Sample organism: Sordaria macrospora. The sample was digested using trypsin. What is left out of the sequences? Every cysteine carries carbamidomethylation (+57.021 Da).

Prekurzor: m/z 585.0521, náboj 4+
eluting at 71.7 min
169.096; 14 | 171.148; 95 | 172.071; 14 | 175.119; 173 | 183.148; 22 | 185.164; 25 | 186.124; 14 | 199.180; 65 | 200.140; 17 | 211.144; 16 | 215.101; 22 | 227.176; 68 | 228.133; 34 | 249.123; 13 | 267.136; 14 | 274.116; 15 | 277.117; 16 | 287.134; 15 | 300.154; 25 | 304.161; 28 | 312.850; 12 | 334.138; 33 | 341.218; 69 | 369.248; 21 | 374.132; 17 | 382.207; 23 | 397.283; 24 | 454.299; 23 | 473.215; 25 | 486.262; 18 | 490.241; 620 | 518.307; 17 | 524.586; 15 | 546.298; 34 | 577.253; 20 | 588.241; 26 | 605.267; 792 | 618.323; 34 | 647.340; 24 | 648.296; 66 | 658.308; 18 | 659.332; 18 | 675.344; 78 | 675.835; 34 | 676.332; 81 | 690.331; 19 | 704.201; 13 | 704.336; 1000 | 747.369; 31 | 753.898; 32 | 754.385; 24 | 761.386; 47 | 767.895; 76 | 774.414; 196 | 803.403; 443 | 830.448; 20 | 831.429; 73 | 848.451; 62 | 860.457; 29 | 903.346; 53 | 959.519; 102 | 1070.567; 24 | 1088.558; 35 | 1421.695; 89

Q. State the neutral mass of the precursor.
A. The expression (m/z − 1.00728) × 4 evaluates to 2336.179 Da.

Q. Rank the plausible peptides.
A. KVGNFEVGKEFDALVVDWER
Match probability: 0.99

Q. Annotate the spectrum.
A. 172.07 (int. GN); 175.12 (y1); 186.12 (int. GK); 211.14 (b2-NH3); 215.10 (int. VD); 249.12 (int. FE-CO); 277.12 (int. FE); 287.13 (y2-NH3); 300.15 (int. DAL); 304.16 (y2); 334.14 (int. FDA); 382.21 (b4-NH3); 473.22 (y3-NH3); 490.24 (y3); 518.31 (a5); 546.30 (b5); 588.24 (y4-NH3); 605.27 (y4); 618.32 (b11(2+)); 675.34 (b6); 675.84 (b12(2+)); 704.34 (y5); 767.90 (b14(2+)); 774.41 (b7); 803.40 (y6); 831.43 (b8); 959.52 (b9); 1070.57 (b10-H2O); 1088.56 (b10); 1421.70 (b13)

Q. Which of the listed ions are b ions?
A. b5, b6, b7, b8, b9, b10, b11, b12, b13 and b14.

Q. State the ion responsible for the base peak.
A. m/z 704.336 is assigned as y5, that is, the last 5 residues (VDWER), charge 1+.

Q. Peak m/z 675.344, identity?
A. The identity of the m/z 675.344 peak is b6: the first 6 residues (KVGNFE), charge 1+.

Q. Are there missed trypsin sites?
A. The chain stayed uncut after K1 and K9, which makes 2.